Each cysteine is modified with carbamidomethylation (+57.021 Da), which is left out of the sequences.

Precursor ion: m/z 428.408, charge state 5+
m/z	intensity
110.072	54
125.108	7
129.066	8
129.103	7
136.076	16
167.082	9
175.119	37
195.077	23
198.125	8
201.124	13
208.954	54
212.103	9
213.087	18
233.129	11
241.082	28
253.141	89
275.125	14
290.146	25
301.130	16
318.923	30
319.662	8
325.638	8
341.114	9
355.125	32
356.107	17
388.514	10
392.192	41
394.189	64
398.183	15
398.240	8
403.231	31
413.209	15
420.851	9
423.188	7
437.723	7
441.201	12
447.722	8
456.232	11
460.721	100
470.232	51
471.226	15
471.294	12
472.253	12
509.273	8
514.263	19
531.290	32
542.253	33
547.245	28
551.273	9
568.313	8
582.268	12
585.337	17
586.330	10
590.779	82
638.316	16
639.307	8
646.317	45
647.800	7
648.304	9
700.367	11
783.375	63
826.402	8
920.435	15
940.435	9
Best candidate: (ac)-QEDIKTSNPYHHDQLDR - more likely than not, 80% / QEDIK(ac)TSNPYHHDQLDR - less likely, 5%
Too few site-determining ions to place the modification firmly.
Protein: Cyclin-dependent kinase 8 (CDK8, P49336)
Residues: 238-254
Taxon: Homo sapiens
Peaks accounted for under the best match:
175.12 → y1
290.15 → y2
403.23 → y3
531.29 → y4
646.32 → y5
783.38 → y6
392.19 → y6^2
920.44 → y7
460.72 → y7^2
542.25 → y8^2
590.78 → y9^2
394.19 → y9^3
647.80 → y10^2
514.26 → y4-17
582.27 → y9-17^2
638.32 → b5-18
319.66 → b5-18^2
826.40 → b7-18
940.44 → b8-18
212.10 → int NP
275.13 → int HH
301.13 → int YH
398.18 → int PYH
110.07 → imm(H)
136.08 → imm(Y)
648.30 → y10^2 M+1

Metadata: Sample source (organism): Homo sapiens. Cleaved with trypsin. Frag. method: HCD.